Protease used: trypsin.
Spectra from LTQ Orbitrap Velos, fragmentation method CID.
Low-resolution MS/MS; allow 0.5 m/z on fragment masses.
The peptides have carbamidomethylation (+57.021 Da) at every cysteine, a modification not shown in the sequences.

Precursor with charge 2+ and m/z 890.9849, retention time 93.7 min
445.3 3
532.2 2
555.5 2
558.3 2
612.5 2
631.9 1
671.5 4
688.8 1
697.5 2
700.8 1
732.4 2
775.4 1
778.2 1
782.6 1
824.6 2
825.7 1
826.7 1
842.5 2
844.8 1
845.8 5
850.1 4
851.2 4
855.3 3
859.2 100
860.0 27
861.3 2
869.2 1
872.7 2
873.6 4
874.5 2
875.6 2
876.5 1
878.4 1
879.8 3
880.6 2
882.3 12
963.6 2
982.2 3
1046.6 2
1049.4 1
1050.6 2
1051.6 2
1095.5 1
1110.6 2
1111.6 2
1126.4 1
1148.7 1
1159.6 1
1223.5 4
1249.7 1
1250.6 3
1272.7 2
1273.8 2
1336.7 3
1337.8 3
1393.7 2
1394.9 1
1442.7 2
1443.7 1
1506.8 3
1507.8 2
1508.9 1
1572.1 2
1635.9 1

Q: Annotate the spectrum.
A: {"445.3": "y_4", "671.5": "y_6", "1223.5": "b_10", "1336.7": "b_11", "1506.8": "b_13", "882.3": "precursor-H2O 2+", "1337.8": "b_11 13C", "1507.8": "b_13 13C"}

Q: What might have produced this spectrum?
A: {"M(ox)RVESLSYQLLGLQK": 0.99}

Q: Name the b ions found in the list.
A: b10, b11 and b13.

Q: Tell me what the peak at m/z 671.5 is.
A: The peak at m/z 671.5 comes from y_6, that is, the last 6 residues (LLGLQK), charge 1+.

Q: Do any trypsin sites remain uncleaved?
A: Missed sites: 1, after R2.

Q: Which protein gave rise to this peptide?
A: Lamin-B2 (Lmnb2, P21619), residues 290 to 304.